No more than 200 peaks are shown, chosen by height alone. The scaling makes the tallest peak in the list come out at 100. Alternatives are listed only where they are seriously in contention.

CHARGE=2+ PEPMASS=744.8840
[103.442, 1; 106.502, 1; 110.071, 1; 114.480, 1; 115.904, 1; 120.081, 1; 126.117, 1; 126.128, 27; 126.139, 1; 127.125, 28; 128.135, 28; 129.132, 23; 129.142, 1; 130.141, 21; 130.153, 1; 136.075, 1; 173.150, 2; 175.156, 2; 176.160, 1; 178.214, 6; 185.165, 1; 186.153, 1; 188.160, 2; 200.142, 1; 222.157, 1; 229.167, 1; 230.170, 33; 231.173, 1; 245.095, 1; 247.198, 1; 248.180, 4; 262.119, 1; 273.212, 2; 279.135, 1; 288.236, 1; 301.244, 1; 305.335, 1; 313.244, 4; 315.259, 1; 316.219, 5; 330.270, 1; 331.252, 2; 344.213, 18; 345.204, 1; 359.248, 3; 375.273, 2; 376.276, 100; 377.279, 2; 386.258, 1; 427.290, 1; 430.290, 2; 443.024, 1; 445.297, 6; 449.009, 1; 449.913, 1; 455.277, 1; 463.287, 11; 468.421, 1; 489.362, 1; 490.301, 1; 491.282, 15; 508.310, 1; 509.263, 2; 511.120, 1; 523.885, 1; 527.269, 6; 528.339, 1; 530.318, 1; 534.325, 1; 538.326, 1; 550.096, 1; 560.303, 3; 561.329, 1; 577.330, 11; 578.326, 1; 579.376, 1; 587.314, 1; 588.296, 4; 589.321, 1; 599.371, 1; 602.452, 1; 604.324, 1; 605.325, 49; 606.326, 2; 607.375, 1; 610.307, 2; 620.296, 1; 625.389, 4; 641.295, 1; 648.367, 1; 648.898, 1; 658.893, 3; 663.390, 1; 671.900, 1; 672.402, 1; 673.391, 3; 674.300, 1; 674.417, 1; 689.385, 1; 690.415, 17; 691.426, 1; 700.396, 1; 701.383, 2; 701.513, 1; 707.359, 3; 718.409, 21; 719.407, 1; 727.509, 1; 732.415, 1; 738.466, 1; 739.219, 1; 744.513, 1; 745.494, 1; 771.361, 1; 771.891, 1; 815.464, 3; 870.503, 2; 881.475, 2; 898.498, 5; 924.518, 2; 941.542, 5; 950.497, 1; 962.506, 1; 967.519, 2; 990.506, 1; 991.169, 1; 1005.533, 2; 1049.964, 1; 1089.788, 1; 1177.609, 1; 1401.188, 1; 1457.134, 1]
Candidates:
#1 [TMT6plex]-NFNLPM[Oxidation]C[Trioxidation]K[TMT6plex] (prob. 0.90)
Error: +1.1 ppm; Backbone bonds with an ion: 7 of 7; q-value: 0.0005; Species: Mus musculus; Measured neutral mass: 1487.753 Da; Order not shown by the fragments: none
Fragment annotation: 120.081: immonium F; 126.117: reporter; 126.128: reporter; 127.125: reporter; 128.135: reporter; 129.132: reporter; 129.142: reporter; 130.141: reporter; 230.170: tag ion; 231.173: tag ion 13C; 245.095: internal PM[Oxidation]; 262.119: internal FN; 316.219: a1; 344.213: b1; 359.248: y1-NH3; 376.276: y1; 377.279: y1 13C; 463.287: a2; 491.282: b2; 509.263: y2-H2O; 527.269: y2; 577.330: a3; 587.314: b3-H2O; 588.296: b3-NH3; 605.325: b3; 606.326: b3 13C; 610.307: y3-CH4SO; 674.300: y3; 690.415: a4; 700.396: b4-H2O; 701.383: b4-NH3; 707.359: y4-CH4SO; 718.409: b4; 719.407: b4 13C; 771.361: y4; 815.464: b5; 898.498: b6-CH4SO; 962.506: b6

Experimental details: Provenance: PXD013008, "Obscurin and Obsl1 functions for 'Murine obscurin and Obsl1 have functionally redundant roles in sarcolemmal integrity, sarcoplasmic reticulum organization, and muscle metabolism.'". The sample is from Mus musculus. Experimental condition: run type: fraction series; material: soleus muscle. The digest was prepared with trypsin. Acquired on LTQ Orbitrap Elite with HCD.